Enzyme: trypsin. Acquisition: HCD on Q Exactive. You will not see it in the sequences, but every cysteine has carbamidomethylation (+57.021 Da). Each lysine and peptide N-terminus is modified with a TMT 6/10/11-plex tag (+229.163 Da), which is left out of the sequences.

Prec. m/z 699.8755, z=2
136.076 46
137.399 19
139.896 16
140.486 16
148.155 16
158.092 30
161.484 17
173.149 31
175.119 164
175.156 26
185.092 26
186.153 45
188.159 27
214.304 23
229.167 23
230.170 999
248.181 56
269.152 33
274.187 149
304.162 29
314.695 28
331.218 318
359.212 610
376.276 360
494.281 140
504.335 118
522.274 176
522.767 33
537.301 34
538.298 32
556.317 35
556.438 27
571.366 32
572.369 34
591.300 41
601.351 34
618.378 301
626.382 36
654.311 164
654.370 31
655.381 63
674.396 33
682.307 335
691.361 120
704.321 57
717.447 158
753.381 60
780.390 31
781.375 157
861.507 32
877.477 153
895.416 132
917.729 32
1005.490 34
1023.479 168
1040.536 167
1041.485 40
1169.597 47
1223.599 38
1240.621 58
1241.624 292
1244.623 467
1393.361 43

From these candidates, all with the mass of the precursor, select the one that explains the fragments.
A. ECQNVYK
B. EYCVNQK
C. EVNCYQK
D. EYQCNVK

B, i.e. EYCVNQK. Matched b and y ions: 4 for A, 12 for B, 6 for C and 6 for D.

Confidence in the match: very strong, 99%
Marked peaks: Y immonium at 136.076; whole tag at 230.170; a1 at 331.218; b1 at 359.212; y1 at 376.276; a2 at 494.281; y2 at 504.335; b2 at 522.274; y3-NH3 at 601.351; y3 at 618.378; a3 at 654.311; b3 at 682.307; prec-NH3++ at 691.361; y4 at 717.447; a4 at 753.381; b4 at 781.375; y5 at 877.477; b5 at 895.416; b6 at 1023.479; y6 at 1040.536